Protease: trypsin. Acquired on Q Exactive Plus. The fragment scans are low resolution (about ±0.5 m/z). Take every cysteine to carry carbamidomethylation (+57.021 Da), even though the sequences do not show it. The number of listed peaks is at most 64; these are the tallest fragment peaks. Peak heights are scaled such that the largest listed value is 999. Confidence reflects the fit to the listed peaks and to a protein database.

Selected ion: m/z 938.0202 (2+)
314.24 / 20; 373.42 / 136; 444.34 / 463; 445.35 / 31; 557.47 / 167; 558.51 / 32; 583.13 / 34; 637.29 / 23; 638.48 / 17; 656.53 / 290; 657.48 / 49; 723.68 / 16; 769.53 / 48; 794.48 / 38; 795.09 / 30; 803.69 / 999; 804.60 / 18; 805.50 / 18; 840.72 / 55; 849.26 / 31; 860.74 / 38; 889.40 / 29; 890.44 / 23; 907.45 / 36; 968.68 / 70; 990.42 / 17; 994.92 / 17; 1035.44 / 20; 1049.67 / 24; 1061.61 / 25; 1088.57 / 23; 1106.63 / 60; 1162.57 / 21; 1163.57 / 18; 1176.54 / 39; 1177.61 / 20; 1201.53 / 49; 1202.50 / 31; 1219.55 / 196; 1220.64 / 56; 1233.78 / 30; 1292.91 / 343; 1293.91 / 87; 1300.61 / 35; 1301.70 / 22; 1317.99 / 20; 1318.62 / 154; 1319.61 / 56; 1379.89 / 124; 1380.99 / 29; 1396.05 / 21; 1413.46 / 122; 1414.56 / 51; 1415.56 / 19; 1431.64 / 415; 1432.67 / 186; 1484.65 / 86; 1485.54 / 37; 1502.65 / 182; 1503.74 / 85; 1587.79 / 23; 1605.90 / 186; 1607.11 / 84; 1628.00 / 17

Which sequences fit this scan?
1) (+42.01)-INPESPNIQAIVIAPTR, 0.85

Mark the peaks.
y3+ at 373.42, y4+ at 444.34, y4+ isotope at 445.35, y5+ at 557.47, y5+ isotope at 558.51, y6+ at 656.53, y6+ isotope at 657.48, y7+ at 769.53, b7+ at 794.48, y15++ at 803.69, y8+ at 840.72, y16++ at 860.74, b8-H2O+ at 889.40, b8+ at 907.45, y9+ at 968.68, b9+ at 1035.44, b10-H2O+ at 1088.57, b10+ at 1106.63, b11+ at 1219.55, b11+ isotope at 1220.64, y12+ at 1292.91, y12+ isotope at 1293.91, b12+ at 1318.62, b12+ isotope at 1319.61, y13+ at 1379.89, y13+ isotope at 1380.99, b13+ at 1431.64, b13+ isotope at 1432.67, b14-H2O+ at 1484.65, b14-H2O+ isotope at 1485.54, b14+ at 1502.65, b14+ isotope at 1503.74, y15+ at 1605.90